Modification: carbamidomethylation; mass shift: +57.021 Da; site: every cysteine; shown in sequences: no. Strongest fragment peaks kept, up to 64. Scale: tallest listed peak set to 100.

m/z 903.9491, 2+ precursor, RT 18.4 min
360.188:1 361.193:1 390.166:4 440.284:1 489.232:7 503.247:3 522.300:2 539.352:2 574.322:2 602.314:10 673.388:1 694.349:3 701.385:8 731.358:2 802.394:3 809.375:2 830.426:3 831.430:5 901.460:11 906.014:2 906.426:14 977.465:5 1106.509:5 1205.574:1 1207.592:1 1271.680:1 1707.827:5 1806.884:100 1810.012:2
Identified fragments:
b3: 360.188
int PYE: 390.166
b4: 489.232
int PYEI: 503.247
y4: 522.300
a5: 574.322
b5: 602.314
a6: 673.388
y6: 694.349
b6: 701.385
int PYEIVE: 731.358
y7: 809.375
b7: 830.426
b8: 901.460
y8: 906.426
y9: 977.465
y10: 1106.509
y11: 1205.574
y15: 1707.827
parent: 1806.884
Best candidate: VPYEIVEAPN(+0.98)GDAYIR [confident, 99%]
Modifications: deamidation on N10 | Precursor error: +0.0 ppm | Cleavages seen: 10 of 15 | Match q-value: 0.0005 | Protein match: Chaperone protein DnaK (dnaK, B2UKV6) | Taxon: Akkermansia muciniphila | Order not fixed by the main ion series: P2-Y3, G11-D12, A13-R16

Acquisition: Biological source: Akkermansia muciniphila ATCC BAA-835. The study asks how glycans shape growth and protein expression of Akkermansia muciniphila, Bifidobacterium breve and Bifidobacterium longum in monoculture and pairwise co-culture. Cultures were grown anaerobically for 24 h in BHI base medium alone or with glucose + N-acetylglucosamine, mucin or arabinoxylan, with three biological replicates each, and analysed by label-free proteomics. Sample details: strain: ATCC BAA-835; treatment: monoculture; medium: BHI base medium; material: cell pellet; time: 24 h. The proteins underwent trypsin digestion. Spectrometer: timsTOF Pro.